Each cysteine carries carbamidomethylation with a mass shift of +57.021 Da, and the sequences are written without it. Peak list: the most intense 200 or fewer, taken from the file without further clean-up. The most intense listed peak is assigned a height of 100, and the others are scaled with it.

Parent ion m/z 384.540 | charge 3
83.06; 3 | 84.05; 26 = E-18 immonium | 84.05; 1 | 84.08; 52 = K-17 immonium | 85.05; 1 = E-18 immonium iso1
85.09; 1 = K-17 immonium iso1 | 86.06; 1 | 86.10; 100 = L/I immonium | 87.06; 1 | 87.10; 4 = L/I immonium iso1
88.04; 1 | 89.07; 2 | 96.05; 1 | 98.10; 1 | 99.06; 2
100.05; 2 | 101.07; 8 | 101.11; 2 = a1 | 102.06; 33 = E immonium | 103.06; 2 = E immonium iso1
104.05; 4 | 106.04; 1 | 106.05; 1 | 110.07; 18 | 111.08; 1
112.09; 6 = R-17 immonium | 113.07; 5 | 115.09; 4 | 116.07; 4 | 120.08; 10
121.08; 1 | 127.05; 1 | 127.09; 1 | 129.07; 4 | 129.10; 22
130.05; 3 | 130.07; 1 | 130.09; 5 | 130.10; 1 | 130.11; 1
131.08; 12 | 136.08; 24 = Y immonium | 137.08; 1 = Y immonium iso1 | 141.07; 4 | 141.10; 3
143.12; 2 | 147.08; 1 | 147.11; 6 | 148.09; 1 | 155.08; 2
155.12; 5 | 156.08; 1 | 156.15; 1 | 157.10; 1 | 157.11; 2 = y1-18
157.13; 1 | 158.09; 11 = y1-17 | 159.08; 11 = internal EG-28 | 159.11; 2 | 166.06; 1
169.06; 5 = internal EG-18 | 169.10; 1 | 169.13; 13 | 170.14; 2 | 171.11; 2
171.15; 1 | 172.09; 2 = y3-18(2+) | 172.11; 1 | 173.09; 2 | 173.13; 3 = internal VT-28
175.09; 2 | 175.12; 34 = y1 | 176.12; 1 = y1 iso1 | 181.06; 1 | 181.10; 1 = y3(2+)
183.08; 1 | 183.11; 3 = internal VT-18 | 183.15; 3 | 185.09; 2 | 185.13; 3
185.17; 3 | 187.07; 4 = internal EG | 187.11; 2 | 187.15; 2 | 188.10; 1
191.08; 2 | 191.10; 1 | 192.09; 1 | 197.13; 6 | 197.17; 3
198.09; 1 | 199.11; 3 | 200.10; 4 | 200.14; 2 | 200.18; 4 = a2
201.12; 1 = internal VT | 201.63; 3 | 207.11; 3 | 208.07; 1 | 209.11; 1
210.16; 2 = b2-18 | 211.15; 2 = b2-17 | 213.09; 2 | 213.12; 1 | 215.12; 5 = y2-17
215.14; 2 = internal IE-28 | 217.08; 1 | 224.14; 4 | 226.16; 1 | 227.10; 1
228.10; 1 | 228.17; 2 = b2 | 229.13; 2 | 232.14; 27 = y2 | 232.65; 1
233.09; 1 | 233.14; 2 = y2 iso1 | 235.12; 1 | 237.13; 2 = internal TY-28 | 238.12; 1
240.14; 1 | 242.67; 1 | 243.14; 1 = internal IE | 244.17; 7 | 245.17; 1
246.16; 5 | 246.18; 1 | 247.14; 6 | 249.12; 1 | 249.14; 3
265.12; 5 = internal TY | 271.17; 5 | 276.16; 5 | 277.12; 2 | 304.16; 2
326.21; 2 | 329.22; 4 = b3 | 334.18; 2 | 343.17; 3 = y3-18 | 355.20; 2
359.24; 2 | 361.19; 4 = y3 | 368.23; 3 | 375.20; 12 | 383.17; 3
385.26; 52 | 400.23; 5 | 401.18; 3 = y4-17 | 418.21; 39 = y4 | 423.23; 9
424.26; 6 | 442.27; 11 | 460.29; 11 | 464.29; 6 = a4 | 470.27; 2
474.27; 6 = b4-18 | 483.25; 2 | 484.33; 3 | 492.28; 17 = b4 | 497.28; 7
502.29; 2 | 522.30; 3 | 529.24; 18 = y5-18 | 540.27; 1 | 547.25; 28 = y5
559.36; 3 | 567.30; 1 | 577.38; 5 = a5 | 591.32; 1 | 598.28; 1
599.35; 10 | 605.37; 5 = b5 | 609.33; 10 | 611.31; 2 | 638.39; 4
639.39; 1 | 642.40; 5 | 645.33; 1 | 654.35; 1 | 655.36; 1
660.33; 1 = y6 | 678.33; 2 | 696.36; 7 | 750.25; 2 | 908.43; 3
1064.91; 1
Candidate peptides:
#1 KVTYIEGEGR | 0.99
Modified residues: none | Chemical formula: C50H82N14O17 | Monoisotopic mass: 1150.5982 Da | Bonds covered: 8 of 9 | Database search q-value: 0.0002 | Protein: Dihydrolipoyl dehydrogenase (pdhD, A0ABY3Z8M6) | Residues: 110-119 | Neutral mass: 1150.598 Da

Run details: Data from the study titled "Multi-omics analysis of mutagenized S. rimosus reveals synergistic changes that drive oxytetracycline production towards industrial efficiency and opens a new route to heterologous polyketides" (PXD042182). This one is from Streptomyces rimosus subsp. rimosus. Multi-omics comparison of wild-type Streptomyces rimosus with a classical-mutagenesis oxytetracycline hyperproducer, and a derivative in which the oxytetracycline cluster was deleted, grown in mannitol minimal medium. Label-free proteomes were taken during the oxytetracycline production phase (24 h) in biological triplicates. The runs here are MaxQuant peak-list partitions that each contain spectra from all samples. Sample details: material: cells. The proteins were cleaved with trypsin. Mass spectrometer used: Q Exactive HF. Multiply charged fragments may be listed at their singly charged m/z, since the data were charge-deconvoluted.